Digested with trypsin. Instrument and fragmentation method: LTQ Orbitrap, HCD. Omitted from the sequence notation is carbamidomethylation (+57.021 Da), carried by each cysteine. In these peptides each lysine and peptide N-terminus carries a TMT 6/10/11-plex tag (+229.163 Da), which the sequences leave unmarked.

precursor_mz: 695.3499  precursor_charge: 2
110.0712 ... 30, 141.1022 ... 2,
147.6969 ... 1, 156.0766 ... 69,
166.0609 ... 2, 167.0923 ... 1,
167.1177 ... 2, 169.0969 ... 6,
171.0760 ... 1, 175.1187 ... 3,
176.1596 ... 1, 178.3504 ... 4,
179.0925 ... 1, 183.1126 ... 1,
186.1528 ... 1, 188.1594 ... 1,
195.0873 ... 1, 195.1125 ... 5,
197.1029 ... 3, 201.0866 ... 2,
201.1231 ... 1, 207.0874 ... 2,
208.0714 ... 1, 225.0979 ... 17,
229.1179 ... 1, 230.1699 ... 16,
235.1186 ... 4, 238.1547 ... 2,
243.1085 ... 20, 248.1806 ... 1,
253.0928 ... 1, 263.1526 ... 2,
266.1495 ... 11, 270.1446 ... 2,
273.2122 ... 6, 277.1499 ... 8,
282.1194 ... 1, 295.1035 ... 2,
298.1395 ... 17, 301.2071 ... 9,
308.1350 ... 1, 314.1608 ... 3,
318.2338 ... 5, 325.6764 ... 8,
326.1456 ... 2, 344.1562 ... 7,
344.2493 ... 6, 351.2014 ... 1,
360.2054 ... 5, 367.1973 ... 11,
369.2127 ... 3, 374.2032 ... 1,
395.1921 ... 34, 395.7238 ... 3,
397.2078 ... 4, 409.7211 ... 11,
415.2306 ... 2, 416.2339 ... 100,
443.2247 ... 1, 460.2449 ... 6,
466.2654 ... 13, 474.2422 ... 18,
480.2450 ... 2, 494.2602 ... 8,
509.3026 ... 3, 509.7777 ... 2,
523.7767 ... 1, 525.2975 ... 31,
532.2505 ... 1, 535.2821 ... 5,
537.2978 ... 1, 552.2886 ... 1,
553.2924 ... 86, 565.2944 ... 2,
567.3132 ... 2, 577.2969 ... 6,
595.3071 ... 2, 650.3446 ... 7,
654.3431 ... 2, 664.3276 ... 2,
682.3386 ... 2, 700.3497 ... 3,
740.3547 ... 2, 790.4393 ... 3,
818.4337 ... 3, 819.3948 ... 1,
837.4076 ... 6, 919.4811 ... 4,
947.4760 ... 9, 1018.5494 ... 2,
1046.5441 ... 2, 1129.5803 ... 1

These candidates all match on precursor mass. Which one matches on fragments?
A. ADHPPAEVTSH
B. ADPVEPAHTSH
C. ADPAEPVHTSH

Answer A: ADHPPAEVTSH. Counting the matched b and y ions gives 17 for A, 7 for B and 7 for C.

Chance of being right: 0.99
Assignments: {"b2": 416.2339, "b3": 553.2924, "y1": 156.0766, "internal PPAE": 395.1921, "a3": 525.2975, "immonium H": 110.0712, "y2": 243.1085, "b7²⁺": 474.2422, "y2-H2O": 225.0979, "internal PAE": 298.1395, "cleaved tag": 230.1699, "internal PPA": 266.1495, "b6²⁺": 409.7211, "b7": 947.4760, "b1": 301.2071, "internal PPAEV": 494.2602, "y3": 344.1562, "b4": 650.3446, "y8": 837.4076, "internal PA": 169.0969, "a1": 273.2122, "b3-H2O": 535.2821, "internal PP": 195.1125, "a7": 919.4811, "internal HP": 235.1186, "internal PAEV": 397.2078, "b6": 818.4337, "a6": 790.4393, "y7": 740.3547, "internal PP-CO": 167.1177, "internal PPAEVT": 595.3071, "b9-H2O²⁺": 565.2944, "b8": 1046.5441, "internal PA-CO": 141.1022, "y3-H2O": 326.1456, "internal AE": 201.0866, "a8": 1018.5494, "y4": 443.2247, "b5²⁺": 374.2032, "internal VT-H2O": 183.1126, "y8-H2O": 819.3948, "internal DH": 253.0928, "b9-H2O": 1129.5803, "b8²⁺": 523.7767, "internal VT": 201.1231, "internal EV": 229.1179}